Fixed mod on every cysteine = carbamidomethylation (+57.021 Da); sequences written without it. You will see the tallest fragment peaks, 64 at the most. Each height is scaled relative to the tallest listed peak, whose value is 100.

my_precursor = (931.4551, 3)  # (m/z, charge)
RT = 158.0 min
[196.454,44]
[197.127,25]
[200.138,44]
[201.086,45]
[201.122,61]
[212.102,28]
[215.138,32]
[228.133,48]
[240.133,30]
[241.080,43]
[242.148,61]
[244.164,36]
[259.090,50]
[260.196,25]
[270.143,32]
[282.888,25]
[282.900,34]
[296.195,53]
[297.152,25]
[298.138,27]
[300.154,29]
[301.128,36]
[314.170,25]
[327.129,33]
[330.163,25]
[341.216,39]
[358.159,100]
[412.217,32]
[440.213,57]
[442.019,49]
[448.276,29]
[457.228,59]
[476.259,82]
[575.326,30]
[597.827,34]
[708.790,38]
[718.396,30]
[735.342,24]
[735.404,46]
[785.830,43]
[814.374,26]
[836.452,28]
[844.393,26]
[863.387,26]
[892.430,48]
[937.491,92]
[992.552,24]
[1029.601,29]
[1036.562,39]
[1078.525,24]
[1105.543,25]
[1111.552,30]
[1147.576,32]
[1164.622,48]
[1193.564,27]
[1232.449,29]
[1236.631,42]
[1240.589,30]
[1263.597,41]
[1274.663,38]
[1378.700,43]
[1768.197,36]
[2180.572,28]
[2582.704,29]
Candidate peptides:
- EAMFDCYDTVLAVLQVTTGVMSTLK - 90%
Intensity explained: 16%
Bonds covered: 9 of 24
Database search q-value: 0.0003
Protein match: Argininosuccinate lyase (ASL, A0A671W5Y1)
Interpreted peaks:
- 201.086: b2
- 260.196: y2
- 448.276: y4
- 735.404: y7
- 836.452: y8
- 937.491: y9
- 1036.562: y10
- 1164.622: y11
- 1232.449: b10

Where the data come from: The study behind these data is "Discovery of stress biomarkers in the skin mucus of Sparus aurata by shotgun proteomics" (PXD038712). The material is from Sparus aurata. Experimental condition: material: skin mucus; treatment: repeated net-handling. The protein sample was treated with trypsin for digestion. Recorded on Q Exactive.